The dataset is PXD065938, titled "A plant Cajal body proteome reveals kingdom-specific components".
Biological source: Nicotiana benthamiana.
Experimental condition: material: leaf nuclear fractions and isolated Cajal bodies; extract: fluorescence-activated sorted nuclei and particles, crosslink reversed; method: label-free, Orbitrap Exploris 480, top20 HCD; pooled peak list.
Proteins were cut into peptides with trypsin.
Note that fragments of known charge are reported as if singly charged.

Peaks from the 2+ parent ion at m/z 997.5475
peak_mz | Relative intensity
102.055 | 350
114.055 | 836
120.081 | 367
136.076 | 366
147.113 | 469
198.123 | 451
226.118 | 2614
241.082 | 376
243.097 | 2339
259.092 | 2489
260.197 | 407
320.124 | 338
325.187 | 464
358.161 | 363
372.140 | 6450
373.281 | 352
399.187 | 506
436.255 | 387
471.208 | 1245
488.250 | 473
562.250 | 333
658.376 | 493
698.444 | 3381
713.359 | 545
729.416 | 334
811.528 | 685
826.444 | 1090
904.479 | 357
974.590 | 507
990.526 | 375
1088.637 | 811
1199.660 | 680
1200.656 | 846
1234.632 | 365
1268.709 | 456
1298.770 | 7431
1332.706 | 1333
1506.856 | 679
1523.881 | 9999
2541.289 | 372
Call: [Acetyl]-AEEVPQPLNYIPEVILK (99%)
Modifications: acetylation on the N-terminus; Chemical formula: C93H148N20O28; Calculated monoisotopic mass: 1993.0772 Da; Matched intensity: 84%; Bond coverage: 12 of 16; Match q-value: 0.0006; Protein: 60S ribosomal protein L7-1 (LOC107764206, A0A1S3XE32); Position in protein: 2-18; Neutral mass: 1993.080 Da
Ion assignments:
102.055 imm E
114.055 b1
136.076 imm Y
147.113 y1
198.123 internal-PQ-CO
226.118 internal-PQ
241.082 internal-EE-H2O
243.097 b2
259.092 internal-EE
260.197 y2
325.187 internal-VPQ
358.161 internal-EEV
372.140 b3
373.281 y3
436.255 internal-PQPL
471.208 b4
488.250 internal-PLNY
698.444 y6
713.359 internal-PQPLNY
811.528 y7
974.590 y8
1088.637 y9
1298.770 y11
1506.856 y13-NH3
1523.881 y13